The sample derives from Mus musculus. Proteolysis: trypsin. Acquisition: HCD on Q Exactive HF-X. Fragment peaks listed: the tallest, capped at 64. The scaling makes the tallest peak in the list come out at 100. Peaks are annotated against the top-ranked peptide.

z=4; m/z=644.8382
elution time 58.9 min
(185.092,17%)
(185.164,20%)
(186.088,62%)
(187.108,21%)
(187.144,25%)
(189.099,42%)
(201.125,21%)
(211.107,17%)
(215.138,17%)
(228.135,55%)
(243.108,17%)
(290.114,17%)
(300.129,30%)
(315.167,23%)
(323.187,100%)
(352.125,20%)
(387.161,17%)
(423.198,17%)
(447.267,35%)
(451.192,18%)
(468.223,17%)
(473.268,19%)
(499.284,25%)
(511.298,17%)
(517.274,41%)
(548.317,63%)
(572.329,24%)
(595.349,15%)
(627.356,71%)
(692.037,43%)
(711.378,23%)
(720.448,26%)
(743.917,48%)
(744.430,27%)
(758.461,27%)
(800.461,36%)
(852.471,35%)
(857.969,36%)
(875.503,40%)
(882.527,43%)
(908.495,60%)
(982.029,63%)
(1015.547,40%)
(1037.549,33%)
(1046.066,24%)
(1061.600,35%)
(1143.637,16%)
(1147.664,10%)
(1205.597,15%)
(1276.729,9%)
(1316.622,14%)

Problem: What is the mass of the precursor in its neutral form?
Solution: Computed: 2575.324 Da. Method: (m/z − 1.00728) × 4.

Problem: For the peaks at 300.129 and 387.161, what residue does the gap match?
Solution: The gap equals 87.032 and corresponds to serine (S), which has a residue mass of 87.032.

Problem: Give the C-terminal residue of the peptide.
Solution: Lysine, symbol K.

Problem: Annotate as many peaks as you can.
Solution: 447.27 = y4, 548.32 = y5 +T, 323.19 = y6++ +P, 758.46 = y7 +L, 1015.55 = y9 +QE, 1143.64 = y10 +K, 572.33 = y10++, 743.92 = y13++ +ETL, 800.46 = y14++ +I, 857.97 = y15++ +D, 908.50 = y16++ +T, 982.03 = y17++ +F, 1046.07 = y18++ +Q, 300.13 = b4, 387.16 = b5 +S, 627.36 = y6-H2O, 499.28 = y9-H2O++, 1037.55 = y18-NH3++, 468.22 = b6-H2O, 186.09 = internal-GQ, 187.11 = internal-SV, 187.14 = internal-TL-CO, 215.14 = internal-TL, 228.14 = internal-VQ, 243.11 = internal-GGQ, 315.17 = internal-QSV

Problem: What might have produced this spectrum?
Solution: GGGQSVQFTDIETLKQELPTGSRK (confident, 99%)